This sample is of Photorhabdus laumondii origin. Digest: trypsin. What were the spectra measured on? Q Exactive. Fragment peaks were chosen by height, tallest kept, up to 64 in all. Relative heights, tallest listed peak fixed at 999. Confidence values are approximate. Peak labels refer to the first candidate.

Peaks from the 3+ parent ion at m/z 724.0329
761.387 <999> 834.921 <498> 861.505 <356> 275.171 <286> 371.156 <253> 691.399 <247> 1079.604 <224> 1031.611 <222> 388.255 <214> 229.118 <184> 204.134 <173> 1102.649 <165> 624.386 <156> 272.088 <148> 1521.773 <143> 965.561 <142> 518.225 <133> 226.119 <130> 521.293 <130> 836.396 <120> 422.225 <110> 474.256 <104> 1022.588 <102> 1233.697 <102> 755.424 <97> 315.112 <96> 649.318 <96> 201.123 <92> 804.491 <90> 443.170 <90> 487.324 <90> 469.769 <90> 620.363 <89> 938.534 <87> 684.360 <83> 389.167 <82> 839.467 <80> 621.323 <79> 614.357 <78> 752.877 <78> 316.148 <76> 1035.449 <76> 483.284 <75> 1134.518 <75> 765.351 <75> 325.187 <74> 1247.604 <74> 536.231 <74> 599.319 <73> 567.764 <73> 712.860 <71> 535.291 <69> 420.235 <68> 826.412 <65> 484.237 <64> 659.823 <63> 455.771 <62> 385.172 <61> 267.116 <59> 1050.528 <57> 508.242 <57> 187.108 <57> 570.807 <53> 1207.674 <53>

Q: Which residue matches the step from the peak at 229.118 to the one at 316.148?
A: Spacing 87.030 -> serine (S), residue mass 87.032.

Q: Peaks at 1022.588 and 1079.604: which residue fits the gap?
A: Gap: 57.016 | Match: glycine (G) | Residue mass: 57.021

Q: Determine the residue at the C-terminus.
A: Lysine, symbol K.

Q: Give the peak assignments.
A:
204.134: y2 +GK
275.171: y3 +A
388.255: y4 +I
487.324: y5 +V
624.386: y6 +H
755.424: y7 +M
965.561: y9 +PL
483.284: y9 2+
1022.588: y10 +G
1079.604: y11 +G
712.860: y14 2+ +GC[+57.0215]Q
1521.773: y15 +P
761.387: y15 2+
834.921: y16 2+ +F
229.118: b2 +LN[+0.9840]
316.148: b3 +S
649.318: b6 +SVF
187.108: y2-NH3
752.877: y15-NH3 2+
826.412: y16-NH3 2+
385.172: b4-H2O
484.237: b5-H2O
201.123: a2
621.323: a6
315.112: PGC[+57.0215] internal
325.187: GGPL internal
389.167: N[+0.9840]SSV internal
443.170: PGC[+57.0215]Q internal
691.399: PLMHVI internal

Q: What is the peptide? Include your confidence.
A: LN[+0.9840]SSVFPGC[+57.0215]QGGPLMHVIAGK
Reliability: 98%

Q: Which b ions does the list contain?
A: b2, b3 and b6.

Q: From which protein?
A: Serine hydroxymethyltransferase (glyA, Q7N216), residues 252 to 272.

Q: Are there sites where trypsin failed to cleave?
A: No missed sites.